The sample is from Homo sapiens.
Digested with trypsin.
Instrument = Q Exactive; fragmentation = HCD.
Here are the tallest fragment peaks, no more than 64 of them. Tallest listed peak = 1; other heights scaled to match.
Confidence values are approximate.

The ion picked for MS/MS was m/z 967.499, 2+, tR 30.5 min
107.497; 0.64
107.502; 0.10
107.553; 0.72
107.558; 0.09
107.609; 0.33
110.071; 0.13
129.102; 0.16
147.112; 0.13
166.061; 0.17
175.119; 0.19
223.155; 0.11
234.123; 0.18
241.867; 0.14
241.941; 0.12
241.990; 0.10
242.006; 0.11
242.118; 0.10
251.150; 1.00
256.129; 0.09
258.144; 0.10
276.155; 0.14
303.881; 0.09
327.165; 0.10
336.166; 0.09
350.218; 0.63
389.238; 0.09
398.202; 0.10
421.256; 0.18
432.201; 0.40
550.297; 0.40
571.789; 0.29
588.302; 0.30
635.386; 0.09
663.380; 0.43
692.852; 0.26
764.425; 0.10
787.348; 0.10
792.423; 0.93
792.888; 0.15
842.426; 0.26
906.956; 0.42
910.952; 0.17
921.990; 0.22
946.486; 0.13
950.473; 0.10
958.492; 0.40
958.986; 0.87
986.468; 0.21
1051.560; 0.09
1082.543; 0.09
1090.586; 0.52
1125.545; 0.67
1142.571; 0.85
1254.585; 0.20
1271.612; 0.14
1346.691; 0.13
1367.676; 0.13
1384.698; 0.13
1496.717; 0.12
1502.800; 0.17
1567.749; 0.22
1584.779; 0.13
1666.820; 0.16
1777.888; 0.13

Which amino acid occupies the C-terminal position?
Arginine, i.e. R.

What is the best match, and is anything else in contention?
LHVAELEPQISERPC(cam)R
Confidence in the match: firm, 99%

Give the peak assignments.
175.119	y1
432.201	y3
588.302	y4
1142.571	y9
571.789	y9^2
1271.612	y10
1384.698	y11
692.852	y11^2
1584.779	y13
792.888	y13^2
842.426	y14^2
910.952	y15^2
251.150	b2
350.218	b3
421.256	b4
550.297	b5
663.380	b6
792.423	b7
1346.691	b12
1502.800	b13
787.348	y6-NH3
1125.545	y9-NH3
1254.585	y10-NH3
1367.676	y11-NH3
1496.717	y12-NH3
1567.749	y13-NH3
1666.820	y14-NH3
223.155	a2
635.386	a6
764.425	a7
958.492	parent-H2O^2
958.986	parent-NH3^2
110.071	immonium H

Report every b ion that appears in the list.
b2, b3, b4, b5, b6, b7, b12 and b13.

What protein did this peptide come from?
Obscurin (OBSCN, Q5VST9), residues 1709 to 1724.

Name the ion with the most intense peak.
The ion at m/z 251.150 is b2, corresponding to the first 2 residues (LH), charge 1+.